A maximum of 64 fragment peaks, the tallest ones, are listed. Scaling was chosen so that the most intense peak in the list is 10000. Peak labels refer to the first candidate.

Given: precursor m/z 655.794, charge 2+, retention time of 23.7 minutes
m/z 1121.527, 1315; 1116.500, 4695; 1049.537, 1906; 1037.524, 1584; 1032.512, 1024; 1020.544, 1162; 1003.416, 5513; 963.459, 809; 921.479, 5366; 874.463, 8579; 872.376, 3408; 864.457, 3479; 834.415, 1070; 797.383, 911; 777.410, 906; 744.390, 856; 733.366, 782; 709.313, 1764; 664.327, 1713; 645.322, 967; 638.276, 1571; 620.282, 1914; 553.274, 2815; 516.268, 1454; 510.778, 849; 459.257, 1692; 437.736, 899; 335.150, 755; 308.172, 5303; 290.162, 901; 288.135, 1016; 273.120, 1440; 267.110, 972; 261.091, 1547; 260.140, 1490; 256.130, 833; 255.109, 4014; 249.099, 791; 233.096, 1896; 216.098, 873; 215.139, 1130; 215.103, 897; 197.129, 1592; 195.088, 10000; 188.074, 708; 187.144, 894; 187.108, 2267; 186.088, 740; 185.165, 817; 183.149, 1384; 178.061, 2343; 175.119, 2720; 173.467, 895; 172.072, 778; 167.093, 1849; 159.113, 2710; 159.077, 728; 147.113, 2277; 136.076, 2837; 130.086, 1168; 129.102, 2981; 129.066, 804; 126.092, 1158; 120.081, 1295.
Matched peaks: {"175.119": "y1", "335.150": "y2", "709.313": "y5", "872.376": "y6", "1003.416": "y7", "1116.500": "y8", "195.088": "b2", "308.172": "b3", "290.162": "b3-H2O", "167.093": "a2", "136.076": "imm(Y)"}
Assignment: GHLMYTLC(cam)C(cam)R
Est. probability: 99%
Molecular formula: C54H87N17O15S3 | Share of listed intensity explained: 32% | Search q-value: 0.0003 | Stretches of unproven order: G1-H2, T6-C8
Looks chimeric with: MEQGPLTGSYAR (2+), giving b2 261.091, y5 553.274, y8 864.457, y9 921.479, y10 1049.537

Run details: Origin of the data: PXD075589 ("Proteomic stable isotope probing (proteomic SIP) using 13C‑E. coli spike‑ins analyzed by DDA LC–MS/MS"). Experimental condition: organism: mouse gut microbiome with Escherichia coli spike-in; material: feces peptides spiked with E. coli peptides; treatment: 13C-labeled E. coli peptide spike-in; dose: 2 atom% 13C. Proteins were cut into peptides with trypsin. MS2 spectra: HCD, acquired on Orbitrap Fusion.